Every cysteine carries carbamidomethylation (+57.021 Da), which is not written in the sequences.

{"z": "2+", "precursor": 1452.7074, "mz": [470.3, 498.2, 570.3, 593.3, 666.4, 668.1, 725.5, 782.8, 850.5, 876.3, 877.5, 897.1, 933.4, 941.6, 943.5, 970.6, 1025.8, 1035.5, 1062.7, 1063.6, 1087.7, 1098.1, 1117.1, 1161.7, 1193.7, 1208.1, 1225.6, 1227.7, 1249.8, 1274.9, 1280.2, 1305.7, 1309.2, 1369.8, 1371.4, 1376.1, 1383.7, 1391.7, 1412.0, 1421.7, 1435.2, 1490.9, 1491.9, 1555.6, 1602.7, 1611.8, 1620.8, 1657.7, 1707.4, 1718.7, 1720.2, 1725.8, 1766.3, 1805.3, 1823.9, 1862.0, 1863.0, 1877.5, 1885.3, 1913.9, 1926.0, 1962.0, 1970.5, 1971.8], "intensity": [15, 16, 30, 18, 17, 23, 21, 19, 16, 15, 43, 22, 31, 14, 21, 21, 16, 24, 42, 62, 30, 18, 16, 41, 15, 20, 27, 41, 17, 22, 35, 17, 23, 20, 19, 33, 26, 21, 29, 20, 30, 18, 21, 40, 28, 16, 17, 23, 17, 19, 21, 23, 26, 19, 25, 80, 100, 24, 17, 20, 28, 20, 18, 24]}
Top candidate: GVSVEAELGTVGGQ(+0.98)EDDVVADGIIYADPK
Conf.: 45%
Alternative assignments: GVSVEAELGTVGGQEDDVVADGIIYADPK with an M+1 precursor, probability 5%
The 1 Da shift has two readings: isotope or deamidation.
Observed mass: 2903.400 Da
Marked peaks, taking the likeliest candidate:
y5	593.3
b10	943.5
y10	1062.7
y22 2+	1117.1
y11	1161.7
y13	1376.1
y14	1490.9
y14 isotope	1491.9
b18-H2O	1725.8
y18	1863.0
b20	1913.9
y19	1962.0

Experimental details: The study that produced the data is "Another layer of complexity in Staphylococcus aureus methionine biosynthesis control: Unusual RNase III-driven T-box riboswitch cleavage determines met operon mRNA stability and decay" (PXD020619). The sample derives from Staphylococcus aureus subsp. aureus str. Newman. The sample: strain: Newman; material: cells; medium: chemically defined medium without methionine; treatment: methionine addition after methionine deprivation; dose: 10 mM methionine. Proteins were cut into peptides with trypsin. Fragment tolerance: 0.5 m/z.